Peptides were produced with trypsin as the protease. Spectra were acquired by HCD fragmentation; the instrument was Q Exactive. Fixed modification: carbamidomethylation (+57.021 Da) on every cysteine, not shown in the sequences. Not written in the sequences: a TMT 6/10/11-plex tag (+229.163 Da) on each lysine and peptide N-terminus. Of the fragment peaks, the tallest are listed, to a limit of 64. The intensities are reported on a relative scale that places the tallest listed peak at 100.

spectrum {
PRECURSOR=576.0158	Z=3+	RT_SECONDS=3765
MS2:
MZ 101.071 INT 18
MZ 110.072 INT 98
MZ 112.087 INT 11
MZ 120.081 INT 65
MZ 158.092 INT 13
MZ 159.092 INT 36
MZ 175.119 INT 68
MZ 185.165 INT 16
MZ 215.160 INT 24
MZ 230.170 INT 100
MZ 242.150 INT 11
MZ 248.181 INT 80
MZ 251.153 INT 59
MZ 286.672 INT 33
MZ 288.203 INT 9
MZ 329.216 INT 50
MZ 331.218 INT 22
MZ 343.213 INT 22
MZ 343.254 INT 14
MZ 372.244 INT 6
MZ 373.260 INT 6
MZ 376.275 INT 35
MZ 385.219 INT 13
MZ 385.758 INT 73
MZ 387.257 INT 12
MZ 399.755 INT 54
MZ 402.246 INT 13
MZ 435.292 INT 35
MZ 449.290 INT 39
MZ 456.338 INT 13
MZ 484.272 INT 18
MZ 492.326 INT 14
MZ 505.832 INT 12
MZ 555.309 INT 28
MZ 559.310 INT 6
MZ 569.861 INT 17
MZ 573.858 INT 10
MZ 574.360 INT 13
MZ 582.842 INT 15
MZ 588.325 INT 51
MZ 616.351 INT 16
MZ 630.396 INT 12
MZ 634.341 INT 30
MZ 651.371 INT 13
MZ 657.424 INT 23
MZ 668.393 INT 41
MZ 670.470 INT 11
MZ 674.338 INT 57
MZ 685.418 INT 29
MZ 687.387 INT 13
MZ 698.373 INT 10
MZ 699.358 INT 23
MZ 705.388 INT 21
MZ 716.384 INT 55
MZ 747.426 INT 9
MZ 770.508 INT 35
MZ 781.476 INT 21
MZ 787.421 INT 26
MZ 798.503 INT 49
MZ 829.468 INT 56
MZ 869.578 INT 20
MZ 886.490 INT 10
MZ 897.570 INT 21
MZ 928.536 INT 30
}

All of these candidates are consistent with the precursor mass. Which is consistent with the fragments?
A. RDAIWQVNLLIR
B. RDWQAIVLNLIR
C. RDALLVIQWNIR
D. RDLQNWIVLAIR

RDALLVIQWNIR, option C. Series b and y, matched ions: 6 for A, 5 for B, 17 for C and 3 for D.

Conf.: confident, 99%
Identified fragments:
101.071,Q immonium
112.087,R-17 immonium
158.092,y1-17
159.092,W immonium
175.119,y1
230.170,cleaved tag
242.150,b2-18^2+
251.153,b2^2+
286.672,b3^2+
288.203,y2
343.213,b4^2+
385.219,y3-17
399.755,b5^2+
402.246,y3
449.290,b6^2+
484.272,b2-17
505.832,b7^2+
555.309,b3-17
569.861,b8^2+
588.325,y4
657.424,a4
668.393,b4-17
685.418,b4
699.358,y5-17
716.384,y5
770.508,a5
781.476,b5-17
798.503,b5
829.468,y6
869.578,a6
897.570,b6
928.536,y7